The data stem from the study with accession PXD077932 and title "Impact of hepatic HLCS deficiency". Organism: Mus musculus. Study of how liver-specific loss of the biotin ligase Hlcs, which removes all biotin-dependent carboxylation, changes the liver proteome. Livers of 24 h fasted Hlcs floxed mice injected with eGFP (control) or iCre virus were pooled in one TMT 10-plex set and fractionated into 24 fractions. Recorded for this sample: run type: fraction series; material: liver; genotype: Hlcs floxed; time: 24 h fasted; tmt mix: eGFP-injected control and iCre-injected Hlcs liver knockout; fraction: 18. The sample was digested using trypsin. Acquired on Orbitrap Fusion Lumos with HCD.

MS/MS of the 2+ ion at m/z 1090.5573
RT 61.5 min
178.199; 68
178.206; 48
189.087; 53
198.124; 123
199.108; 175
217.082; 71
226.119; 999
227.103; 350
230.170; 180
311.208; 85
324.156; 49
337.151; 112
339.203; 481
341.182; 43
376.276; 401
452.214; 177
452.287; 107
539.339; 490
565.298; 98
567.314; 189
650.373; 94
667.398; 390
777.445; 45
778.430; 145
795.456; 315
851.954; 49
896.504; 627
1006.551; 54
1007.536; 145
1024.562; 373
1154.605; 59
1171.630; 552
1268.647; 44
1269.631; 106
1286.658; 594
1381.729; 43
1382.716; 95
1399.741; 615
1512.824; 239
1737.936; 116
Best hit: SEPEPQILDFQTQQYK(tmt)
Probability correct: 0.99
Modified residues: a TMT 6/10/11-plex tag on K16 | Elemental formula: C95[13C]4H151N22[15N]O32 | Bonds covered: 12 of 15 | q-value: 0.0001
Fragment assignments: 189.09: a2, 198.12: internal PQ-CO, 199.11: internal EP-CO, 217.08: b2, 226.12: internal PQ, 227.10: internal EP, 230.17: whole tag, 324.16: internal PEP, 339.20: internal PQI, 376.28: y1, 452.21: internal PEPQ, 452.29: internal PQIL, 539.34: y2, 565.30: internal PEPQI, 567.31: internal PQILD, 650.37: y3-NH3, 667.40: y3, 777.45: y4-H2O, 778.43: y4-NH3, 795.46: y4, 896.50: y5, 1006.55: y6-H2O, 1007.54: y6-NH3, 1024.56: y6, 1154.61: y7-NH3, 1171.63: y7, 1268.65: y8-H2O, 1269.63: y8-NH3, 1286.66: y8, 1381.73: y9-H2O, 1382.72: y9-NH3, 1399.74: y9, 1512.82: y10, 1737.94: y12